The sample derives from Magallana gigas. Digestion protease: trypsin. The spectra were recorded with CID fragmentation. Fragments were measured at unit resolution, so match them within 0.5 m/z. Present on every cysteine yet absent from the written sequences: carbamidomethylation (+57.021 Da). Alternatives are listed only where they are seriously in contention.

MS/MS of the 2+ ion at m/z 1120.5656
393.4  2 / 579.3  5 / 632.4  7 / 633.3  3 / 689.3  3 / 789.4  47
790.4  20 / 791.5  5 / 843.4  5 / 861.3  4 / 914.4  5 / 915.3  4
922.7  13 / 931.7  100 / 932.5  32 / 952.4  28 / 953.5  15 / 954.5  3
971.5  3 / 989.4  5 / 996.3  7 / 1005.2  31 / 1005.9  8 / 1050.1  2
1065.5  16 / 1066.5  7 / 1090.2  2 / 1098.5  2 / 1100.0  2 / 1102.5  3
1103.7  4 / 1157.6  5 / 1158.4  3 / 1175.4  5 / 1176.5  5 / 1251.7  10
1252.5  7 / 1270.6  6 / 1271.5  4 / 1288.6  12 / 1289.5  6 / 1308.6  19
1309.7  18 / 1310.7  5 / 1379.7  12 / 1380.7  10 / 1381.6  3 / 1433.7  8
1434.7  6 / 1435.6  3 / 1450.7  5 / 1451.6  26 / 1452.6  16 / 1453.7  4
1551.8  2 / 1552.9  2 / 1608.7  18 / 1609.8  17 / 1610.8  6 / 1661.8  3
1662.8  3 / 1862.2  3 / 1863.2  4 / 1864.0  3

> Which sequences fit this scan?
ACFPGVGTAAGWLYPIGEFVK
Confidence: 99%

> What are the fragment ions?
931.7 = y18²⁺, 789.4 = y7, 1005.2 = y19²⁺, 952.4 = y8, 1451.6 = b14, 1308.6 = y11, 1608.7 = y15, 1309.7 = y11 iso1, 1609.8 = y15 iso1, 1065.5 = y9, 1452.6 = b14 iso1, 953.5 = y8 iso1, 922.7 = y18-H2O²⁺, 1288.6 = b13, 1379.7 = y12, 1251.7 = y10, 1380.7 = y12 iso1, 1066.5 = y9 iso1, 632.4 = b6, 1252.5 = y10 iso1, 1270.6 = b13-H2O, 1289.5 = b13 iso1, 989.4 = b11, 1450.7 = y13, 1157.6 = b12-H2O, 1175.4 = b12, 579.3 = y5, 843.4 = b9-H2O, 914.4 = b10-H2O, 1176.5 = b12 iso1, 861.3 = b9, 1271.5 = b13-H2O iso1, 971.5 = b11-H2O, 1661.8 = b16, 1662.8 = b16 iso1, 633.3 = b6 iso1, 1158.4 = b12-H2O iso1, 689.3 = b7, 1551.8 = y14, 1552.9 = y14 iso1, 393.4 = y3

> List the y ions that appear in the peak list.
y3, y5, y7, y8, y9, y10, y11, y12, y13, y14, y15, y18 and y19.

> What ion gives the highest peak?
m/z 931.7 is labelled y18²⁺, which refers to the last 18 residues (PGVGTAAGWLYPIGEFVK), charge 2+.